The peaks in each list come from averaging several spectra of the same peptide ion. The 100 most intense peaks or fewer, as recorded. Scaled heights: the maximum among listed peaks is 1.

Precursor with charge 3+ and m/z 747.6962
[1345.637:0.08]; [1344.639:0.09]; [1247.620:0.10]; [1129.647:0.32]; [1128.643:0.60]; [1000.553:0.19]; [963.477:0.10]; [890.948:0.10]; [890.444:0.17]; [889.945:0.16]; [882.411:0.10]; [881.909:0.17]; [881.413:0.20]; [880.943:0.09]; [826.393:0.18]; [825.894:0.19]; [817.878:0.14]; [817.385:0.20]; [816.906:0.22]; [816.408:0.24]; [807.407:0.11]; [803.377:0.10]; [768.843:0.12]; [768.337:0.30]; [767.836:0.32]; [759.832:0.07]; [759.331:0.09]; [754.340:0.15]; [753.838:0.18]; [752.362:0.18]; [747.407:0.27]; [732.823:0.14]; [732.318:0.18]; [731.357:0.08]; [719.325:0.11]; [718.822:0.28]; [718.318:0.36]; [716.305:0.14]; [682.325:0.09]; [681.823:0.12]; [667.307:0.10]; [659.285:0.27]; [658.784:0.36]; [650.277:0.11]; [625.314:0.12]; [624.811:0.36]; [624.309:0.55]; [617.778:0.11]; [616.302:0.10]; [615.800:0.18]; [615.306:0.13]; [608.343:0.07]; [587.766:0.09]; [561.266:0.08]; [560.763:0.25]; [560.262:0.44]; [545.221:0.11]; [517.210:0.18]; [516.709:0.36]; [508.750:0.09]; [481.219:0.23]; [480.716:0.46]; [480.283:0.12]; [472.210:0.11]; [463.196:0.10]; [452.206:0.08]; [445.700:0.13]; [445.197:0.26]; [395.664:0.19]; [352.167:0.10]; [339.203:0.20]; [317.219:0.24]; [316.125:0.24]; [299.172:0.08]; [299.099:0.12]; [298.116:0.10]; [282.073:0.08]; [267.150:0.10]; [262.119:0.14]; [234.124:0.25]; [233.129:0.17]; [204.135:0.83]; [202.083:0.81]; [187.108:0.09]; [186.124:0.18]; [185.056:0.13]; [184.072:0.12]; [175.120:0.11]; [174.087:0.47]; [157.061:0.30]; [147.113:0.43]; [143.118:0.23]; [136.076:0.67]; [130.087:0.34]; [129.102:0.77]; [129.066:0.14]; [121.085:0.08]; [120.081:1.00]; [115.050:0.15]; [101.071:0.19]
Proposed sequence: NSNFFGLVDGLNFAVQYLGK plus a potassium ion in place of a proton (+37.956 Da), site not determined, probability 99%
Protein: Outer membrane porin F (ompF, P02931)
Peak assignments: [(147.113, "y_1"), (204.135, "y_2"), (317.219, "y_3"), (480.283, "y_4"), (608.343, "y_5"), (681.823, "y_12^2+"), (731.357, "y_13^2+"), (816.408, "y_15^2+"), (889.945, "y_16^2+"), (963.477, "y_17^2+"), (202.083, "b_2"), (316.125, "b_3"), (463.196, "b_4"), (129.102, "y_1-H2O"), (130.087, "y_1-NH3"), (186.124, "y_2-H2O"), (187.108, "y_2-NH3"), (1344.639, "y_12-H2O"), (807.407, "y_15-H2O^2+"), (880.943, "y_16-H2O^2+"), (184.072, "b_2-H2O"), (185.056, "b_2-NH3"), (298.116, "b_3-H2O"), (299.099, "b_3-NH3"), (174.087, "a_2"), (234.124, "NF-CO internal"), (262.119, "NF internal"), (299.172, "AVQ internal"), (352.167, "FFG internal"), (101.071, "Q immonium"), (120.081, "F immonium"), (136.076, "Y immonium"), (121.085, "F immonium 13C"), (682.325, "y_12^2+ 13C"), (816.906, "y_15^2+ 13C"), (890.444, "y_16^2+ 13C"), (890.948, "y_16^2+ 13C2"), (1345.637, "y_12-H2O 13C")]

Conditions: Taxonomy: Escherichia coli. The experiment used HCD for fragmentation.